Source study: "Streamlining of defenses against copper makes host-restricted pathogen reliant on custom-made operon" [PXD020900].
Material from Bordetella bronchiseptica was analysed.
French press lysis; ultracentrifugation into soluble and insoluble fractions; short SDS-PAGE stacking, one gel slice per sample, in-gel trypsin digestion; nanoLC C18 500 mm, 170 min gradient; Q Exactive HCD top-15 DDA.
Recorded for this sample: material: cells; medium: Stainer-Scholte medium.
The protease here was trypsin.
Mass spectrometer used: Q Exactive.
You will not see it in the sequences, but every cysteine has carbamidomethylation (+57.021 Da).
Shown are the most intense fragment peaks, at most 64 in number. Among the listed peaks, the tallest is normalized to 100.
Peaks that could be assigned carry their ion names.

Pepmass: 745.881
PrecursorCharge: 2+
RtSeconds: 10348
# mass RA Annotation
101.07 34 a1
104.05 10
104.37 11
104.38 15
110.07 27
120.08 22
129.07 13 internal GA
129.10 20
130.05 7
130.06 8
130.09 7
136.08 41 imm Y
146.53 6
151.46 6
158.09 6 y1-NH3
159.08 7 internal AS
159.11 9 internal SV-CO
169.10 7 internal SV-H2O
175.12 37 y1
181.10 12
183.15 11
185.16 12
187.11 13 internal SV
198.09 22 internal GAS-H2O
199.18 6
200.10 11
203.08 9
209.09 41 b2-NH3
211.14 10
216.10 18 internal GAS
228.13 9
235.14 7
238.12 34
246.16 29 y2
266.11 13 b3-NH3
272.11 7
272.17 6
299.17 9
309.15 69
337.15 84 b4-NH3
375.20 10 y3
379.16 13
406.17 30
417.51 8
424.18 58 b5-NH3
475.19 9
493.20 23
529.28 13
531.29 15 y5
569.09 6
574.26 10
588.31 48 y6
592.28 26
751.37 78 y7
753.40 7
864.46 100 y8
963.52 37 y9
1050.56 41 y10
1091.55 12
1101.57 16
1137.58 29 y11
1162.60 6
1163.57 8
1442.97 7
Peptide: QPGASSVIYGGVEAR
Estimated confidence: 99%
Taxon: Bordetella bronchiseptica
Precursor neutral mass: 1489.747 Da
Residues whose order the peaks leave open: Q1-A4, G11-V12